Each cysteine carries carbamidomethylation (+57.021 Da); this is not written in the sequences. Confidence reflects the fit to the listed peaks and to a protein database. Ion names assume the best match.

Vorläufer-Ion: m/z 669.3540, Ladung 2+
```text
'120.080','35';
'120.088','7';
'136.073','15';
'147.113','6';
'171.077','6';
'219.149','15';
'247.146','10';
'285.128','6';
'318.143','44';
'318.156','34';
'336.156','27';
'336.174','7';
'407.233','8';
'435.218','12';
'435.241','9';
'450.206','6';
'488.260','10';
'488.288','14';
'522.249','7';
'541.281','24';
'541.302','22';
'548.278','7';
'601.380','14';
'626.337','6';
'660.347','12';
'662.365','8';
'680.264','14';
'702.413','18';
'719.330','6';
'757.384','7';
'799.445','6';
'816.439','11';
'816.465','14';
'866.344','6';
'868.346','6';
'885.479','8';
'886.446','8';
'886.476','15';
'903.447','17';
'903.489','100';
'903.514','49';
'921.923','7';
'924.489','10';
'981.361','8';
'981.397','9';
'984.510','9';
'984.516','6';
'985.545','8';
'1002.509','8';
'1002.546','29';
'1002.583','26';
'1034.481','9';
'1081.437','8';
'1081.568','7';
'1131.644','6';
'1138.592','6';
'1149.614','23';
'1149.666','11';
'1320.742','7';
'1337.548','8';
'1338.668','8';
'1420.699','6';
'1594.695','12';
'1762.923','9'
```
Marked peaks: 147.11 is y1 +K; 488.29 is y4 +NNI; 702.41 is y6 +TL; 816.47 is y7 +N; 903.49 is y8 +S; 1002.55 is y9 +V; 1149.61 is y10 +F; 336.16 is b3 +STF; 435.22 is b4 +V; 522.25 is b5 +S; 799.45 is y7-NH3; 885.48 is y8-H2O; 886.48 is y8-NH3; 985.55 is y9-NH3; 171.08 is b2-H2O; 318.14 is b3-H2O; 719.33 is b7-H2O; 660.35 is prec-H2O++; 219.15 is int(FV-CO); 247.15 is int(FV); 120.08 is immonium F
Putative peptide: STFVSNTLNNIK
Certainty: almost certain
Alternatives: none close
Mods: none
Elemental formula: C58H96N16O20
Matched intensity: 46%
Backbone bonds with an ion: 7 of 11
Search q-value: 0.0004

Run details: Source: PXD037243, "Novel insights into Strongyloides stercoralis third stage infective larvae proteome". The biological material was derived from Strongyloides stercoralis. The sample: material: infective third-stage larvae (iL3); time: 3 days agar plate culture; extract: RapiGest SF in TEAB lysate, tryptic digest. Proteins were proteolysed with trypsin. Mass spectrometer: TripleTOF 5600.